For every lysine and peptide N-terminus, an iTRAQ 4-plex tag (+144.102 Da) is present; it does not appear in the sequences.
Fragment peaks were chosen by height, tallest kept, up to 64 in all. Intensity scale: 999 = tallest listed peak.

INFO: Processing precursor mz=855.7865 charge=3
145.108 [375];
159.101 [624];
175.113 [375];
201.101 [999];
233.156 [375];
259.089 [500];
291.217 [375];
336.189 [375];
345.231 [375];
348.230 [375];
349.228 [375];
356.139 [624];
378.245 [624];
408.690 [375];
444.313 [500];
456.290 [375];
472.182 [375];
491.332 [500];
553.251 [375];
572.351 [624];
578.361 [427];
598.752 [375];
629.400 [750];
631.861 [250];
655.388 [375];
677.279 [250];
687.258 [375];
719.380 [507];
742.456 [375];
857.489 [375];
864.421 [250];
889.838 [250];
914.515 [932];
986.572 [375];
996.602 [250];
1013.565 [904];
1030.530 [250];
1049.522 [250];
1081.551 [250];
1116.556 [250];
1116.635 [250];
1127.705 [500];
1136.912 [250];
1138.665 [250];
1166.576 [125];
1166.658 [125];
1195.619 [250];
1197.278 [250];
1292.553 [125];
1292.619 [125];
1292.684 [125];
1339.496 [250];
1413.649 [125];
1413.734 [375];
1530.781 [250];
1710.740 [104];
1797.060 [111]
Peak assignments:
y1 +K	291.22
y3 +TV	491.33
y4 +S	578.36
y9	1195.62
y10 +P	1292.62
b2 +IS	345.23
b4 +VQ	572.35
b6 +GI	742.46
b7 +D	857.49
b8 +G	914.52
b9 +V	1013.57
y8-17	1049.52
tag ion	145.11
Match: ISVQGIDGVLFPEEEETSTVK, 99%
Mods: only the fixed ones; Intensity explained: 28%; Backbone bonds with an ion: 11 of 20; Protein match: FAS1 domain-containing protein (COLO4_29511, A0A1R3HED2); Protein's organism: Corchorus olitorius; Measured neutral mass: 2564.338 Da; Residues the ladder does not order: I1-S2, V3-Q4, G5-I6, L10-F11, E13-T17, T19-V20

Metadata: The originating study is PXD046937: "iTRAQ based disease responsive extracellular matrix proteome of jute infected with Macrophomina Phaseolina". Organism of origin: Corchorus olitorius. Conditions of this sample: run type: fraction series; material: seedling extracellular matrix; extract: CaCl2-extracted cell wall proteins; itraq mix: uninfected control (114), Macrophomina phaseolina infected 24 h (115), 48 h (116), 96 h (117); fraction: SCX fraction 6. Digest: trypsin. Tandem mass spectra were obtained on TripleTOF 6600.